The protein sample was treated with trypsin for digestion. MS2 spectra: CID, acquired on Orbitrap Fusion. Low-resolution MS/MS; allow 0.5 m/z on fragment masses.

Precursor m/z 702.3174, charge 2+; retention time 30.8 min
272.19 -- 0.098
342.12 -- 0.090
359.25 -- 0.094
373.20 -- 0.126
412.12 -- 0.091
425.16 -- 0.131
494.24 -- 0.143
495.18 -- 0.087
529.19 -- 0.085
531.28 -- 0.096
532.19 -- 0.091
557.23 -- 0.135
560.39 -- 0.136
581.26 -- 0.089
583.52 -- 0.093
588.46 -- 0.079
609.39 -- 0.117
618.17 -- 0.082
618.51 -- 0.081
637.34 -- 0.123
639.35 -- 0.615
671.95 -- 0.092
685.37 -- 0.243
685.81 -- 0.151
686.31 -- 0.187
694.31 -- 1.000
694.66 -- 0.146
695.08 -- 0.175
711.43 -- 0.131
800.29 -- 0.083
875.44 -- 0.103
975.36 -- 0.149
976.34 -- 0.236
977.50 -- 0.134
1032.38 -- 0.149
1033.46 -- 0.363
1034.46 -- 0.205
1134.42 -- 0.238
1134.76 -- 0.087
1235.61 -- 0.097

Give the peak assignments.
b3 272.19
b4 359.25
b5-H2O 412.12
y4 494.24
b6 531.28
y5 581.26
b7 694.31

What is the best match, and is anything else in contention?
AVTSATYESAM[+15.9949]EK (confidence 99%)

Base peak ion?
Peak at m/z 694.31, assigned b7: the first 7 residues (AVTSATY), charge 1+.

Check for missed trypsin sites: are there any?
No, none.

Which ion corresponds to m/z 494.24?
m/z 494.24 is identified as y4, representing the last 4 residues (AMEK), charge 1+.